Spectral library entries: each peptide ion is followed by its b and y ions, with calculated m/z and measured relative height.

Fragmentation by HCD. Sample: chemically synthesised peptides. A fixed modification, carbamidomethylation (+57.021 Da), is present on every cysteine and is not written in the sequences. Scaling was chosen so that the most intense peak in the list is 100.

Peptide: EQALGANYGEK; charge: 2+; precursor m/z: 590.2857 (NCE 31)
[147.113, 16] y1
[258.108, 18] b2
[329.146, 12] b3
[333.177, 11] y3
[426.217, 8] y8²⁺
[461.735, 3] y9²⁺
[496.240, 11] y4
[610.283, 16] y5
[681.320, 13] y6
[738.342, 100] y7
[851.426, 29] y8
[922.463, 44] y9

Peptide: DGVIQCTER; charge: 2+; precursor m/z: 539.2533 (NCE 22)
[173.056, 6] b2
[175.119, 4] y1
[272.124, 98] b3
[304.162, 4] y2
[347.153, 7] y5²⁺
[385.208, 27] b4
[403.695, 60] y6²⁺
[405.209, 8] y3
[453.229, 12] y7²⁺
[481.740, 3] y8²⁺
[513.267, 7] b5
[565.240, 42] y4
[673.297, 2] b6
[693.298, 100] y5
[774.345, 1] b7
[806.383, 99] y6
[903.388, 1] b8
[905.451, 2] y7

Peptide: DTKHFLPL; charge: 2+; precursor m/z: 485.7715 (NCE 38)
[132.102, 4] y1
[217.082, 1] b2
[229.155, 100] y2
[315.156, 1] b5²⁺
[342.239, 1] y3
[345.177, 1] b3
[420.224, 1] b7²⁺
[482.236, 6] b4
[629.304, 13] b5
[742.388, 5] b6

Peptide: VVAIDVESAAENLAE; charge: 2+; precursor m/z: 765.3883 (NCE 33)
[148.060, 100] y1
[199.144, 34] b2
[219.098, 35] y2
[270.181, 33] b3
[332.182, 20] y3
[383.265, 6] b4
[498.292, 14] b5
[597.361, 8] b6
[726.403, 6] b7
[813.435, 3] b8
[884.472, 7] b9
[955.509, 7] b10
[1084.552, 7] b11

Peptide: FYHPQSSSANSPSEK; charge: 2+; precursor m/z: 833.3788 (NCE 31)
[147.113, 4] y1
[276.155, 4] y2
[311.139, 1] b2
[363.187, 3] y3
[448.198, 98] b3
[460.240, 21] y4
[547.272, 8] y5
[603.762, 2] b11²⁺
[609.784, 19] y12²⁺
[661.315, 5] y6
[673.309, 2] b5
[678.313, 45] y13²⁺
[732.352, 4] y7
[759.845, 3] y14²⁺
[760.326, 4] b14²⁺
[760.341, 4] b6
[819.384, 5] y8
[847.373, 2] b7
[906.416, 6] y9
[934.405, 1] b8
[993.448, 14] y10
[1005.442, 3] b9
[1119.485, 6] b10
[1121.507, 7] y11
[1206.517, 7] b11
[1218.560, 100] y12
[1355.619, 2] y13
[1390.602, 1] b13
[1519.645, 2] b14

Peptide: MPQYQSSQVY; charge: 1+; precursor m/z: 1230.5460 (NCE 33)
[182.081, 7] y1
[229.101, 14] b2
[281.150, 4] y2
[357.159, 100] b3
[409.208, 2] y3
[520.222, 65] b4
[648.281, 54] b5
[711.331, 3] y6
[735.313, 21] b6
[822.345, 11] b7
[874.394, 6] y7
[950.404, 15] b8
[1049.472, 5] b9
[1099.505, 3] y9

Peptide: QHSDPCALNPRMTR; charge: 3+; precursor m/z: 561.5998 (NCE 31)
[175.119, 8] y1
[266.125, 10] b2
[353.157, 1] b3
[479.766, 2] y8²⁺
[559.781, 3] y9²⁺
[608.308, 100] y10²⁺
[665.821, 7] y11²⁺
[709.337, 31] y12²⁺
[887.488, 1] y7